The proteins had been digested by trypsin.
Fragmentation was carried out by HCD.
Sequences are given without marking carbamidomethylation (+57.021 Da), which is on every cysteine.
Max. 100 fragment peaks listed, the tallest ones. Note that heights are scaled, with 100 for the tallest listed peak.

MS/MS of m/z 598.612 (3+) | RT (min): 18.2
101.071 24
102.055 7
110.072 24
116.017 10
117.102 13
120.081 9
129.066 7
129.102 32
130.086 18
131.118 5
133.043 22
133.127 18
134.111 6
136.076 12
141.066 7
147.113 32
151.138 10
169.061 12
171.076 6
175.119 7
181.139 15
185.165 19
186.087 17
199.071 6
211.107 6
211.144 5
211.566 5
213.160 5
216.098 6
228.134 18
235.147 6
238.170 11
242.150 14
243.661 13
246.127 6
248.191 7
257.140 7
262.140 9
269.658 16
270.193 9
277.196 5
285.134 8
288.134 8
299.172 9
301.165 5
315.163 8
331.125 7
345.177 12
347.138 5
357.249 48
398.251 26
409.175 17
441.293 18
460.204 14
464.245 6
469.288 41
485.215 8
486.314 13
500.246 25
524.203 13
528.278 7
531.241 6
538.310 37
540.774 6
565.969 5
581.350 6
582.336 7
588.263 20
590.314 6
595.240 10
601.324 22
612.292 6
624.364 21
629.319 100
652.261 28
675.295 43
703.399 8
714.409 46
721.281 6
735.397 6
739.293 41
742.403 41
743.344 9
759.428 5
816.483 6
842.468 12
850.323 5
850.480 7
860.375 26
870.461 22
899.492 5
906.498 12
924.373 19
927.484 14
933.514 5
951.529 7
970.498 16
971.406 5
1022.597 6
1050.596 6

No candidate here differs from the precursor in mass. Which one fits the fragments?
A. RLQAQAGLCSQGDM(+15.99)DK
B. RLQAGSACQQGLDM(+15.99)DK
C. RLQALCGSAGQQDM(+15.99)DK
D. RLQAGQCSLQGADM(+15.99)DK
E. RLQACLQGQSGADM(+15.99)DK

E = RLQACLQGQSGADM(+15.99)DK. b and y ions matched to peaks: 9 for A, 8 for B, 10 for C, 10 for D and 19 for E.

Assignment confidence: very high, 99%
Interpreted peaks: 147.113 [y1]; 262.140 [y2]; 409.175 [y3]; 524.203 [y4]; 595.240 [y5]; 652.261 [y6]; 739.293 [y7]; 924.373 [y9]; 270.193 [b2]; 398.251 [b3]; 469.288 [b4]; 235.147 [b4^2]; 629.319 [b5]; 315.163 [b5^2]; 742.403 [b6]; 870.461 [b7]; 927.484 [b8]; 464.245 [b8^2]; 528.278 [b9^2]; 129.102 [y1-18]; 130.086 [y1-17]; 345.177 [y3-64]; 460.204 [y4-64]; 531.241 [y5-64]; 588.263 [y6-64]; 675.295 [y7-64]; 721.281 [y7-18]; 850.323 [y8-17]; 860.375 [y9-64]; 612.292 [b5-17]; 441.293 [a4]; 601.324 [a5]; 714.409 [a6]; 842.468 [a7]; 899.492 [a8]; 216.098 [int. SGA]; 299.172 [int. LQG]; 331.125 [int. SGAD]; 101.071 [imm Q]; 133.043 [imm C(cam)]